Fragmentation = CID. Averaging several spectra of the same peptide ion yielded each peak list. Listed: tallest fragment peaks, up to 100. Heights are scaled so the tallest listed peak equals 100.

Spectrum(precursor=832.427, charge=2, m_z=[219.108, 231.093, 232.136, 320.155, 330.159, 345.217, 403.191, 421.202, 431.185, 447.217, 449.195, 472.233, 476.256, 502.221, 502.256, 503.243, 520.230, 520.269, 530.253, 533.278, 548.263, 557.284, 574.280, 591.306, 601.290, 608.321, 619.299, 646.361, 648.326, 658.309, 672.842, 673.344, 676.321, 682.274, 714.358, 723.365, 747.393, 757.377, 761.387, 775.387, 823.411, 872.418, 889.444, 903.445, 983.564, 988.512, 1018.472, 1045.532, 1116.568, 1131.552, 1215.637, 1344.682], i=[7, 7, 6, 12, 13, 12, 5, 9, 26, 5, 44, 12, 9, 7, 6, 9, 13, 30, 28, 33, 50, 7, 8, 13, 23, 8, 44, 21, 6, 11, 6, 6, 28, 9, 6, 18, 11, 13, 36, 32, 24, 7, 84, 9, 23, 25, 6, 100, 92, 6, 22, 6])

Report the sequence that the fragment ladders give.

Since the precursor at m/z 832.427 has charge 2+, its neutral mass is 1662.839 Da.

y series, read from the C-terminus, starting from water plus a proton (19.018):
y2 232.136: +213.118 = a gap that fits G + R, or N + V (order open)
y3 345.217: +113.081 = L/I
y4 476.256: +131.039 = M
y5 533.278: +57.022 = G
y6 646.361: +113.083 = L/I
y7 761.387: +115.026 = D
y8 889.444: +128.057 = Q
y9 988.512: +99.068 = V
y10 1045.532: +57.020 = G
y11 1116.568: +71.036 = A
y12 1215.637: +99.069 = V
y13 1344.682: +129.045 = E
MH+ minus the last y ion: 319.16 = a gap that fits R + Y (order open)

b ladder, starting at 1.007 for a proton, read from the N-terminus:
b2 219.108: +218.101 = a gap that fits A + F (order open)
b3 320.155: +101.047 = T
b4 449.195: +129.040 = E
b5 548.263: +99.068 = V
b6 619.299: +71.036 = A
b7 676.321: +57.022 = G
b8 775.387: +99.066 = V
b9 903.445: +128.058 = Q
b10 1018.472: +115.027 = D
b11 1131.552: +113.080 = L/I

Combined: [218.101]TEVAGVQDLGML[213.118]. These steps give only the mass of each gap. Leu and Ile weigh the same, so both are written L.

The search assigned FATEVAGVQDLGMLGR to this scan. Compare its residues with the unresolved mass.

FA weighs 218.106, for the gap of 218.101.
GR weighs 213.123, for the gap of 213.118.
Its calculated mass is 1662.840 Da, and the precursor gives 1662.839.

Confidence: high, 99%
Fragment assignments: b2 at 219.108; int(TE) at 231.093; y2 at 232.136; b3 at 320.155; int(TEV) at 330.159; y3 at 345.217; a4 at 421.202; b4-H2O at 431.185; b4 at 449.195; y4 at 476.256; a5 at 520.269; b5-H2O at 530.253; y5 at 533.278; b5 at 548.263; a6 at 591.306; b6-H2O at 601.290; y12^2+ at 608.321; b6 at 619.299; y6 at 646.361; a7 at 648.326; b7-H2O at 658.309; y13^2+ at 672.842; y13^2+ isotope at 673.344; b7 at 676.321; y14-H2O^2+ at 714.358; y14^2+ at 723.365; a8 at 747.393; b8-H2O at 757.377; y7 at 761.387; b8 at 775.387; prec-H2O^2+ at 823.411; y8-NH3 at 872.418; y8 at 889.444; b9 at 903.445; y9 at 988.512; b10 at 1018.472; y10 at 1045.532; y11 at 1116.568; b11 at 1131.552; y12 at 1215.637; y13 at 1344.682